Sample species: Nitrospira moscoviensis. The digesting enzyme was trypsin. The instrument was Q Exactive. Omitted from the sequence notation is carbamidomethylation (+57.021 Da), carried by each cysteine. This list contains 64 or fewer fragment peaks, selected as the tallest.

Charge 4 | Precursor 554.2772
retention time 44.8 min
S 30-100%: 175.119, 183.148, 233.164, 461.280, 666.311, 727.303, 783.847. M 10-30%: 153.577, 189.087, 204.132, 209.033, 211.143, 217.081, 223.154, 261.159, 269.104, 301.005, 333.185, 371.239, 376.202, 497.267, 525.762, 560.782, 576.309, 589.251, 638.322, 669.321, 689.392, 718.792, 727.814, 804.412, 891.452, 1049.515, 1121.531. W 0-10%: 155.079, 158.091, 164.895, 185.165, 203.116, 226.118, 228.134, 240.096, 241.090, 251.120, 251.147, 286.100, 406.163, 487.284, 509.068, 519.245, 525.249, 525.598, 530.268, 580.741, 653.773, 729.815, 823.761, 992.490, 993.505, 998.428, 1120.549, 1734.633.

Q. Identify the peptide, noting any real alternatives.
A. LFMHHIVSEAGTSDIDKTGR
Chance of being right: 0.99

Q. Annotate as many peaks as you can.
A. 158.091 (y1-17) | 175.119 (y1) | 233.164 (a2) | 261.159 (b2) | 333.185 (y3) | 406.163 (internal MHH) | 461.280 (y4) | 519.245 (internal MHHI) | 560.782 (y11^2) | 576.309 (y5) | 638.322 (a5) | 666.311 (b5) | 689.392 (y6) | 804.412 (y7) | 891.452 (y8) | 992.490 (y9) | 1049.515 (y10) | 1120.549 (y11)

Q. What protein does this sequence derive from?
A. Transcriptional regulator MraZ (mraZ, A0A0K2G8V8), residues 69 to 88.

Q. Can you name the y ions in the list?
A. y1, y3, y4, y5, y6, y7, y8, y9, y10 and y11.

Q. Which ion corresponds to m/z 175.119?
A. The signal at m/z 175.119 corresponds to y1, namely the last residue (R), charge 1+.

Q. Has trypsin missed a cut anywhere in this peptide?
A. 1, namely after K17.